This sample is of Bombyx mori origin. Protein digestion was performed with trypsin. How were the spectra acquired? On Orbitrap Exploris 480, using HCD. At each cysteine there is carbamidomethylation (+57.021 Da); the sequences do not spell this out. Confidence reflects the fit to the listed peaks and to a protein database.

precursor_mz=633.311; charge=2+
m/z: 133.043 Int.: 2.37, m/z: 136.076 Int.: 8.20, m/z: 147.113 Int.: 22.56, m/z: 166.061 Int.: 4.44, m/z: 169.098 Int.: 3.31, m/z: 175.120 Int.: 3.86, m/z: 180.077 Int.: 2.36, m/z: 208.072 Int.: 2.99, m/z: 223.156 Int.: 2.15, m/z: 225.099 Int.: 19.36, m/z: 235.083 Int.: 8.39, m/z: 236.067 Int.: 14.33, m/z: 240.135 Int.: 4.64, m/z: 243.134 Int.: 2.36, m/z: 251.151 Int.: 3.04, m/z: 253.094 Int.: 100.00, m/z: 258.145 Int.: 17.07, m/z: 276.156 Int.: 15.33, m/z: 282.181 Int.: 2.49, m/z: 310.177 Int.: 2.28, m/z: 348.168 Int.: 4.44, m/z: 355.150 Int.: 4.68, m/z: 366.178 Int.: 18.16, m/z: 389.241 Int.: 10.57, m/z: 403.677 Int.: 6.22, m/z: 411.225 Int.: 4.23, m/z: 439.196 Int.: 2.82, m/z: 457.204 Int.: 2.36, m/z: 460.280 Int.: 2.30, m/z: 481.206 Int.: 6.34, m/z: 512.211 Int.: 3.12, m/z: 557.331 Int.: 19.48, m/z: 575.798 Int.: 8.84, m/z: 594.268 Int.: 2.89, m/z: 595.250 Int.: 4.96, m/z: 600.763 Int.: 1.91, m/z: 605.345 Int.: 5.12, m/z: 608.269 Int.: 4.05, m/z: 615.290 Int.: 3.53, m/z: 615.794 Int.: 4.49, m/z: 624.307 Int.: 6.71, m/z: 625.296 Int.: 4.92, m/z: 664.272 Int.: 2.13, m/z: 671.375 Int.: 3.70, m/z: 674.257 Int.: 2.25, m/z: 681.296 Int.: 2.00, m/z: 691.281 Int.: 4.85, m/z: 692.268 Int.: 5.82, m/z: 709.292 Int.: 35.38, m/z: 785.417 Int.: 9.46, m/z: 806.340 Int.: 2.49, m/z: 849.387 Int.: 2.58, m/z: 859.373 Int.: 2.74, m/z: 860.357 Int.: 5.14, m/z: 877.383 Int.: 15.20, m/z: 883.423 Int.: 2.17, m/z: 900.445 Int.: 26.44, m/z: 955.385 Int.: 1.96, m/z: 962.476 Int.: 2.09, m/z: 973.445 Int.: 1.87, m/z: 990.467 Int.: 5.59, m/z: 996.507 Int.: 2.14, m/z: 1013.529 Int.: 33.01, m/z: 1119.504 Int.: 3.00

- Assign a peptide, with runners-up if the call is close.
  DHLDNNPALEK (99%)

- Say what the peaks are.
  b2 (253.094), b6 (709.292), y9 (1013.529), y8 (900.445), y1 (147.113), y5 (557.331), a2 (225.099), b3 (366.178), y2-H2O (258.145), y2 (276.156), b8 (877.383), y3 (389.241), y7 (785.417), y10++ (575.798), b2-H2O (235.083), prec-H2O++ (624.307), b4 (481.206), b7++ (403.677), b6-NH3 (692.268), b9 (990.467), b8-NH3 (860.357), b5 (595.250), b6-H2O (691.281), b6++ (355.150), b3-H2O (348.168), PALE internal (411.225), y6 (671.375), PA internal (169.098), HL internal (251.151), b10 (1119.504), b8++ (439.196), b8-H2O (859.373), a8 (849.387), PAL internal (282.181), b7 (806.340), LDNN internal (457.204), LE internal (243.134), y4 (460.280), y8-NH3 (883.423), HL-CO internal (223.156), y9-NH3 (996.507), a9 (962.476), a6 (681.296), b9-NH3 (973.445)

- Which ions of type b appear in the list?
  b2, b3, b4, b5, b6, b7, b8, b9 and b10.